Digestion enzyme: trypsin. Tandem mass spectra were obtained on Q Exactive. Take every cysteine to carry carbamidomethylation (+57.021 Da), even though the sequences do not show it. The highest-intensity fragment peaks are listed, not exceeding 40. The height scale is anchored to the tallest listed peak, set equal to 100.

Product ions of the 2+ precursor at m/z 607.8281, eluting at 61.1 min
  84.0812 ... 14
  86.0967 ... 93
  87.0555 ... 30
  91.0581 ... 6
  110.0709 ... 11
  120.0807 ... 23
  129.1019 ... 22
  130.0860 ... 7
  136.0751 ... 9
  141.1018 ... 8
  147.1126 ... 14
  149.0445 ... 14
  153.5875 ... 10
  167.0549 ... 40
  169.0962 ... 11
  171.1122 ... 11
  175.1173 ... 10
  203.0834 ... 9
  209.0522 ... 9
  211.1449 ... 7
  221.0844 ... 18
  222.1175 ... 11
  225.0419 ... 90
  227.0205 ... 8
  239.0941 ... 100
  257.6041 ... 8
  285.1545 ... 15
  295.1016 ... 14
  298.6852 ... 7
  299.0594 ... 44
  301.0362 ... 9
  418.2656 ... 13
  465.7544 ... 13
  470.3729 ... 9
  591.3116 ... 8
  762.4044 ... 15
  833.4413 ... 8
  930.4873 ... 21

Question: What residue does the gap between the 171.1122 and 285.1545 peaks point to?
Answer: With a residue mass of 114.0429, asparagine (N) matches the gap of 114.0423.

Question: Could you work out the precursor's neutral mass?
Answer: It comes to 1213.642 Da, via (m/z − 1.00728) × 2.

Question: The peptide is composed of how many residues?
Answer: A total of 12 residues.

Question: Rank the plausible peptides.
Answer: IGNPASWASALK
Reliability: firm
Could also be: none found

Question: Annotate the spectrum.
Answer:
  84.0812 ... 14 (K-17 immonium)
  86.0967 ... 93 (L/I immonium)
  87.0555 ... 30 (N immonium)
  91.0581 ... 6 (unknown)
  110.0709 ... 11 (unknown)
  120.0807 ... 23 (unknown)
  129.1019 ... 22 (y1-18)
  130.0860 ... 7 (y1-17)
  136.0751 ... 9 (unknown)
  141.1018 ... 8 (unknown)
  147.1126 ... 14 (y1)
  149.0445 ... 14 (unknown)
  153.5875 ... 10 (unknown)
  167.0549 ... 40 (unknown)
  169.0962 ... 11 (unknown)
  171.1122 ... 11 (b2)
  175.1173 ... 10 (unknown)
  203.0834 ... 9 (unknown)
  209.0522 ... 9 (unknown)
  211.1449 ... 7 (unknown)
  221.0844 ... 18 (unknown)
  222.1175 ... 11 (unknown)
  225.0419 ... 90 (unknown)
  227.0205 ... 8 (unknown)
  239.0941 ... 100 (unknown)
  257.6041 ... 8 (unknown)
  285.1545 ... 15 (b3)
  295.1016 ... 14 (unknown)
  298.6852 ... 7 (unknown)
  299.0594 ... 44 (unknown)
  301.0362 ... 9 (unknown)
  418.2656 ... 13 (y4)
  465.7544 ... 13 (y9^2)
  470.3729 ... 9 (unknown)
  591.3116 ... 8 (unknown)
  762.4044 ... 15 (y7)
  833.4413 ... 8 (y8)
  930.4873 ... 21 (y9)

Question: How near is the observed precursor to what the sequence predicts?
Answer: The deviation from the calculated m/z of 607.8300 is -3.2 ppm.

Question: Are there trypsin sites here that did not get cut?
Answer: There are none.

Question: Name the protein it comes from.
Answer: Threonine synthase (thrC, A0A0K2GIS5), residues 245 to 256.